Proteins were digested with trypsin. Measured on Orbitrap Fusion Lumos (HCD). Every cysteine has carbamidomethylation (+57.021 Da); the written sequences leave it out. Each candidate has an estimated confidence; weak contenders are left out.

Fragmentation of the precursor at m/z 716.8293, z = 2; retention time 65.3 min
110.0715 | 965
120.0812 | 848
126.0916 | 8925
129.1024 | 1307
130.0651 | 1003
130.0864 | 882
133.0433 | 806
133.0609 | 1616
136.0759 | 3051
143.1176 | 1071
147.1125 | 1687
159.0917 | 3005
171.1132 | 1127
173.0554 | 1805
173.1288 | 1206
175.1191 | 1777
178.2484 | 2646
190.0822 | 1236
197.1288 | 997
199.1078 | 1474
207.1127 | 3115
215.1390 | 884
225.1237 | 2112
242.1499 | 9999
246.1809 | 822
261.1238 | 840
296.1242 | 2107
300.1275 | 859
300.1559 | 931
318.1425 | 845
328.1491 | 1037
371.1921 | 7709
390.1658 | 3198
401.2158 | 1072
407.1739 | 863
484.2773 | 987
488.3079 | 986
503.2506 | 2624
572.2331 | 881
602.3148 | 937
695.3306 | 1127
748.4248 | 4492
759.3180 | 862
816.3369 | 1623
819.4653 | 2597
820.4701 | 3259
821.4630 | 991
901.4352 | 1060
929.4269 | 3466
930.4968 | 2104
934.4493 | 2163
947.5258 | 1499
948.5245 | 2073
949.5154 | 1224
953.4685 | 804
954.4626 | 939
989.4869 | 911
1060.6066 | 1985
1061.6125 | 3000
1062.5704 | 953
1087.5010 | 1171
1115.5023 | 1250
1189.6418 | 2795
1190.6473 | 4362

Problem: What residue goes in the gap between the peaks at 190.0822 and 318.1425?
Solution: The distance between the peaks is 128.0603, which fits the residue mass of glutamine (Q), 128.0586.

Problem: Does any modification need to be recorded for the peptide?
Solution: Negative.

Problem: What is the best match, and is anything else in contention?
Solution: AYCNLHGLWQGN, 99%

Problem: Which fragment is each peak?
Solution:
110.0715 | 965 imm(H)
120.0812 | 848 ?
126.0916 | 8925 ?
129.1024 | 1307 ?
130.0651 | 1003 ?
130.0864 | 882 ?
133.0433 | 806 imm(C(cam))
133.0609 | 1616 y_1
136.0759 | 3051 imm(Y)
143.1176 | 1071 ?
147.1125 | 1687 ?
159.0917 | 3005 imm(W)
171.1132 | 1127 ?
173.0554 | 1805 y_2-NH3
173.1288 | 1206 ?
175.1191 | 1777 ?
178.2484 | 2646 ?
190.0822 | 1236 y_2
197.1288 | 997 ?
199.1078 | 1474 ?
207.1127 | 3115 a_2
215.1390 | 884 ?
225.1237 | 2112 ?
242.1499 | 9999 ?
246.1809 | 822 ?
261.1238 | 840 ?
296.1242 | 2107 ?
300.1275 | 859 y_3-H2O
300.1559 | 931 ?
318.1425 | 845 y_3
328.1491 | 1037 ?
371.1921 | 7709 ?
390.1658 | 3198 ?
401.2158 | 1072 ?
407.1739 | 863 ?
484.2773 | 987 ?
488.3079 | 986 ?
503.2506 | 2624 ?
572.2331 | 881 ?
602.3148 | 937 ?
695.3306 | 1127 ?
748.4248 | 4492 ?
759.3180 | 862 b_6
816.3369 | 1623 b_7
819.4653 | 2597 ?
820.4701 | 3259 ?
821.4630 | 991 ?
901.4352 | 1060 a_8
929.4269 | 3466 b_8
930.4968 | 2104 ?
934.4493 | 2163 ?
947.5258 | 1499 ?
948.5245 | 2073 ?
949.5154 | 1224 ?
953.4685 | 804 ?
954.4626 | 939 ?
989.4869 | 911 ?
1060.6066 | 1985 ?
1061.6125 | 3000 ?
1062.5704 | 953 ?
1087.5010 | 1171 ?
1115.5023 | 1250 b_9
1189.6418 | 2795 ?
1190.6473 | 4362 ?

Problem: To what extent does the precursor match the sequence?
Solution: Theory gives m/z 716.8250; the error is then +6.1 ppm.

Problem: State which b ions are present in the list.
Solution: b6, b7, b8 and b9.